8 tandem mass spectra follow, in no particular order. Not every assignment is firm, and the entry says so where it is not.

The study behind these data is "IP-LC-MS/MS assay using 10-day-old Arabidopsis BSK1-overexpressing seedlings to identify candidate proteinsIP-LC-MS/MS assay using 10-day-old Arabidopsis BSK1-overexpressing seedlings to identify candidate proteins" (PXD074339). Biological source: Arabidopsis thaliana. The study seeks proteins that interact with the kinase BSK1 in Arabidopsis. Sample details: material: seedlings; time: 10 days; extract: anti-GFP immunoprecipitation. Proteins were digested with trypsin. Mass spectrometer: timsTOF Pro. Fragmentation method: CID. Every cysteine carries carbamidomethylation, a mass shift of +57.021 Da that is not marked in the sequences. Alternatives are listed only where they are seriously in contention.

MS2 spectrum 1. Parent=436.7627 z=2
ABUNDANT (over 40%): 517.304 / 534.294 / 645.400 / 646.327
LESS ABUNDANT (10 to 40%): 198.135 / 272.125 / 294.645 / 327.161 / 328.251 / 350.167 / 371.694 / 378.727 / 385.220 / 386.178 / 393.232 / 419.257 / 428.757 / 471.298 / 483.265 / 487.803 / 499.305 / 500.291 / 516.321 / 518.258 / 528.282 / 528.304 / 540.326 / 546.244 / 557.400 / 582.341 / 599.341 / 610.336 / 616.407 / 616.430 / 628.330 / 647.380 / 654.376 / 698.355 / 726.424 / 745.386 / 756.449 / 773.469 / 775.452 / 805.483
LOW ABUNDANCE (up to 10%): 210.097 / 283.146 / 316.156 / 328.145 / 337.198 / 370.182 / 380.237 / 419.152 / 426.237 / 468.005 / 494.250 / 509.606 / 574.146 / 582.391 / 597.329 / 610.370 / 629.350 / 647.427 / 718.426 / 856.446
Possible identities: unknown

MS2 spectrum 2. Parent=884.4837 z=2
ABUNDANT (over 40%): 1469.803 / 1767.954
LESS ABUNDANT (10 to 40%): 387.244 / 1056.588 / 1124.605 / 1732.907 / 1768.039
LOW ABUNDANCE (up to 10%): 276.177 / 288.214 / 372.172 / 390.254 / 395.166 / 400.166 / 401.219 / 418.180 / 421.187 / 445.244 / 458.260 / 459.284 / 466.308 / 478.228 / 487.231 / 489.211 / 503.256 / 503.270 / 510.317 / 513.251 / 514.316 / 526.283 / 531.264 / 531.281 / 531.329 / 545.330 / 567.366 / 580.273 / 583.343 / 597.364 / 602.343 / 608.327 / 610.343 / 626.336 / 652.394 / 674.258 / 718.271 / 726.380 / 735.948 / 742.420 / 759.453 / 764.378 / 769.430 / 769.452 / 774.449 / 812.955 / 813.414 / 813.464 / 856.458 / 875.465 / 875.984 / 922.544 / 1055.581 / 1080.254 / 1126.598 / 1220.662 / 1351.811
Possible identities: unknown

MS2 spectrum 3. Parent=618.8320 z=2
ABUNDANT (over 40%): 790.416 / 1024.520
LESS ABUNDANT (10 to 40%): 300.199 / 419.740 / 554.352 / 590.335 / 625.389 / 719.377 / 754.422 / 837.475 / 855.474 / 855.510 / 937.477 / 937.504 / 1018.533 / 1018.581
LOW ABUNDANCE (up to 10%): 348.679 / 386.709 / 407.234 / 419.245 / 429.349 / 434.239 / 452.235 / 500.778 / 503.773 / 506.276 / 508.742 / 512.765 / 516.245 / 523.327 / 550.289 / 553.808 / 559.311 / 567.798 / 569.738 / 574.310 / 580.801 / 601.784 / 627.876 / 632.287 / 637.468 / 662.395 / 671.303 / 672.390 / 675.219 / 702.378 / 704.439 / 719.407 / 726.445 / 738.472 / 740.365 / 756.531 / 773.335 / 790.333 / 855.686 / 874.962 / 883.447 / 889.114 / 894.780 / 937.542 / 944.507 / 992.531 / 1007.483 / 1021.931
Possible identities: {"LVSKSFGENAGK": "55%"}
Interpreted peaks: 937.48 is y9; 1024.52 is y10; 512.77 is y10 2+; 300.20 is b3; 662.40 is b6; 719.41 is b7; 1007.48 is y10-NH3; 702.38 is b7-NH3; 944.51 is b9-H2O

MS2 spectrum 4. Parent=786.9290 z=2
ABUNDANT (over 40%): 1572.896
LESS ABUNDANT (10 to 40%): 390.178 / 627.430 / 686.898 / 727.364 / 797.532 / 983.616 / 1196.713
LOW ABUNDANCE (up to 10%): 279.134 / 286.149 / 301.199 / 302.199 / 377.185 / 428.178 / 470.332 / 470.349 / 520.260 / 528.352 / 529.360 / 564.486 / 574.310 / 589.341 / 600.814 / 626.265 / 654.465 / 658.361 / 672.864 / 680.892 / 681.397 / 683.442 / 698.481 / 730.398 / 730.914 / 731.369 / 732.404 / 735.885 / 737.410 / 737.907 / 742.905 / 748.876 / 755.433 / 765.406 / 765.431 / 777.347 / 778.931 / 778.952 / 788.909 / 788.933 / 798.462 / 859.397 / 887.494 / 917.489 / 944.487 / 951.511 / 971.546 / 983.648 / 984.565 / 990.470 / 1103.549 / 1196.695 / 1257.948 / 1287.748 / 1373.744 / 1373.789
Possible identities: {"VNYPKDSDAIPLLK": "65%"}
Interpreted peaks: 470.33 is y4; 654.47 is y6; 971.55 is y9; 1196.70 is y11; 737.41 is y13 2+; 377.19 is b3; 990.47 is b9; 1103.55 is b10; 600.81 is b11 2+; 737.91 is y13 2+ M+1

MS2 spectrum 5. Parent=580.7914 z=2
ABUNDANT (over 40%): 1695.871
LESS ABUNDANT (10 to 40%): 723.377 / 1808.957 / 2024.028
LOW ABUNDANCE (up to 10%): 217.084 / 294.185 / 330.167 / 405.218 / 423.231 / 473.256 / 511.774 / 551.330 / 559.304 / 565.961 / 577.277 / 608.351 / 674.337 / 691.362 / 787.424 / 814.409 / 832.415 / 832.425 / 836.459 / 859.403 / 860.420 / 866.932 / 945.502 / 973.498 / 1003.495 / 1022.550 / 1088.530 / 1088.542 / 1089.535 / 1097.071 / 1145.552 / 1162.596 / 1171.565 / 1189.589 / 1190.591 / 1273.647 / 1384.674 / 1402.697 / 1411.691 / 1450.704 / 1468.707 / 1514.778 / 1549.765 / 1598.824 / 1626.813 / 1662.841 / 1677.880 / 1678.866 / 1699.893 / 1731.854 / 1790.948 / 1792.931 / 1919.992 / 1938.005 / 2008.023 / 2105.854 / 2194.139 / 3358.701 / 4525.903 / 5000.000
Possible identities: unassigned

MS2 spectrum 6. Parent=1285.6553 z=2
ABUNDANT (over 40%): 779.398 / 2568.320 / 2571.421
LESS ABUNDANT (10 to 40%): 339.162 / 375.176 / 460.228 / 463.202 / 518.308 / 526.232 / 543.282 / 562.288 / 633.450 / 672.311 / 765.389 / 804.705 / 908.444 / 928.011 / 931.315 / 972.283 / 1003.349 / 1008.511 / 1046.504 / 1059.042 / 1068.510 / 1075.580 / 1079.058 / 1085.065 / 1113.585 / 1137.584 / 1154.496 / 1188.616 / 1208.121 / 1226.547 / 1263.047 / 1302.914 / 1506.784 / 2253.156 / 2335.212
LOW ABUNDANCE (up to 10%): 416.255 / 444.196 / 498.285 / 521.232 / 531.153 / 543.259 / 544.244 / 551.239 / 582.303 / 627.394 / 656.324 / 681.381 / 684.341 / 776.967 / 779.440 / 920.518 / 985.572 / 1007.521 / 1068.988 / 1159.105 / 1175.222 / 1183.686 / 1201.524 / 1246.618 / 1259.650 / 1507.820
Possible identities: no confident match

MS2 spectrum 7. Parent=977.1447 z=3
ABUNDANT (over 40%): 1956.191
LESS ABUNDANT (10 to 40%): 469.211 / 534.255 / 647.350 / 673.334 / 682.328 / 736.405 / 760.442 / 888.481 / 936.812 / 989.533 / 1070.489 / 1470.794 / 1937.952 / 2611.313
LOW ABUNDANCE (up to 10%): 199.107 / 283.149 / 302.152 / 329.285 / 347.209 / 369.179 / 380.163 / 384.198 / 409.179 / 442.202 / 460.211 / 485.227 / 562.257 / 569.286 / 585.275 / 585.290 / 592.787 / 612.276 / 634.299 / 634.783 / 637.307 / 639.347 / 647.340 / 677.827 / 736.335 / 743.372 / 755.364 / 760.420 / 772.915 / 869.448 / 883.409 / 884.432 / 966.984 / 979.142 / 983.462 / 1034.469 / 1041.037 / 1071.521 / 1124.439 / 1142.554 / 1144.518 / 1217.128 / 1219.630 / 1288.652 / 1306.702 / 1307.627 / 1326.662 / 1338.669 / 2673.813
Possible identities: no confident match

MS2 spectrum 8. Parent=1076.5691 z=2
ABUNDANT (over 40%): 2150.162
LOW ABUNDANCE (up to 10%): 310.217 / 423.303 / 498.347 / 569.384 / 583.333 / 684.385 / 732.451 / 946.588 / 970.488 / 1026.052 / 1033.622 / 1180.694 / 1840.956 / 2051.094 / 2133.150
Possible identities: not identified